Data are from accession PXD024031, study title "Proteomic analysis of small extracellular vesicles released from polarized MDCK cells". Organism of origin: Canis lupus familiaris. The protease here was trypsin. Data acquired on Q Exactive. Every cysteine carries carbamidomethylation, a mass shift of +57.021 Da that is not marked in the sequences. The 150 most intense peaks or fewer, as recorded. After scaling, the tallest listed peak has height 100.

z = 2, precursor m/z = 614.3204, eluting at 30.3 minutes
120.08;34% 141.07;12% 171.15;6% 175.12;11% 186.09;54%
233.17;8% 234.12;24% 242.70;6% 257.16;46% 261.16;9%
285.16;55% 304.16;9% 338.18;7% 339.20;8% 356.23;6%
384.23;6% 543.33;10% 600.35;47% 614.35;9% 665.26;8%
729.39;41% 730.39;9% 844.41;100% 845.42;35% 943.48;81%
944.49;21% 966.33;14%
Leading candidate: GGAVVDEGPTGIR (confidence 99%)
Molecular formula: C51H86N16O19 | Order taken from the database: G1-A3, P9-I12
What each peak is:
m/z 175.12: y1
m/z 543.33: y5
m/z 600.35: y6
m/z 729.39: y7
m/z 844.41: y8
m/z 943.48: y9
m/z 186.09: b3
m/z 285.16: b4
m/z 257.16: a4
m/z 730.39: y7 isotope
m/z 845.42: y8 isotope